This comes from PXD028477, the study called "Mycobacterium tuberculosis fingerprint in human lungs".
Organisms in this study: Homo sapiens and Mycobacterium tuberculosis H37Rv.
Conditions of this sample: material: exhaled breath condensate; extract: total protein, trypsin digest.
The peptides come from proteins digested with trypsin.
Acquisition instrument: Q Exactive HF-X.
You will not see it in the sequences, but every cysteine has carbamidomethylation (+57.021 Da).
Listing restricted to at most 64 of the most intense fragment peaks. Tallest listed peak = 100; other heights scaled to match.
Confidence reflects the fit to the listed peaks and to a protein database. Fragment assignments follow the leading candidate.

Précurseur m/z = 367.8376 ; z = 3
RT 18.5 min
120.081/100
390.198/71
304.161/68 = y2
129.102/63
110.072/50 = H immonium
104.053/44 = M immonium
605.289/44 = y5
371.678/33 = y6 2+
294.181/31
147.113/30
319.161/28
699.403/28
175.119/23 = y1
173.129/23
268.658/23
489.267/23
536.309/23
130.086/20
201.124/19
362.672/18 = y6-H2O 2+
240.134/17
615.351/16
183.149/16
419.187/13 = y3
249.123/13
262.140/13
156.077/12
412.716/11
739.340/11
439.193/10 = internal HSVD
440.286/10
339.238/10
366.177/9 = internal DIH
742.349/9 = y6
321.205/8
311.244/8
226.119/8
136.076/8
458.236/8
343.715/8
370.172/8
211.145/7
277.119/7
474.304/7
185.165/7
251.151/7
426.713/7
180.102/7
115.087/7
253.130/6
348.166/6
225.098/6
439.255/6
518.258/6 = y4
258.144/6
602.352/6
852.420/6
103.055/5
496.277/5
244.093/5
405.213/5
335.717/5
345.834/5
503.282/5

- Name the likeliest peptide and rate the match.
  {"MDIHSVDER": "99%"}
Probably mixed in: FEKPIVAGDK (3+), giving y1 147.113, y2 262.140, b2 277.119, y3 319.161, y4 390.198, b3 405.213, y5 489.267, y6 602.352, b5 615.351, y7 699.403